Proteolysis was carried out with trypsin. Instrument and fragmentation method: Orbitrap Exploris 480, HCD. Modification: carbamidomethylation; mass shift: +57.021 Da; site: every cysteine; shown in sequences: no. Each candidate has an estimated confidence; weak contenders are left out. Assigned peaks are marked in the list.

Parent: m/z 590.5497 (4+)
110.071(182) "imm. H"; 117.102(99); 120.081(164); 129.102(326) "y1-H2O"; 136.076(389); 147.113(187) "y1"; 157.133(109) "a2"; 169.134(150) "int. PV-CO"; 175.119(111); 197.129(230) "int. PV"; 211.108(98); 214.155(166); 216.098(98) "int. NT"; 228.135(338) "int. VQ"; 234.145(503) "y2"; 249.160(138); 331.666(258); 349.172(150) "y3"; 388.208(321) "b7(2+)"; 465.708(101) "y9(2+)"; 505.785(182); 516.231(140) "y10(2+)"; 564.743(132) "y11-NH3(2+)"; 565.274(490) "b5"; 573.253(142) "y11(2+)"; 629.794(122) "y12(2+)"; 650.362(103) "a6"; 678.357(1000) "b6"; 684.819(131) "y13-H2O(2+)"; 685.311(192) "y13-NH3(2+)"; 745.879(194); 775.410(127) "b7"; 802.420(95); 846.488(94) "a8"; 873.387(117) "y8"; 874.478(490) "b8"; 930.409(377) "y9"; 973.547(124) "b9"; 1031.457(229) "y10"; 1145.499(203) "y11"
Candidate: IAQHDIPVVQINTGGGCHLDSK 99%
Mods: only the fixed ones
Chemical formula: C100H163N31O33S
Precursor mass error: -2.3 ppm
Bonds covered: 13 of 21
Neutral mass: 2358.170 Da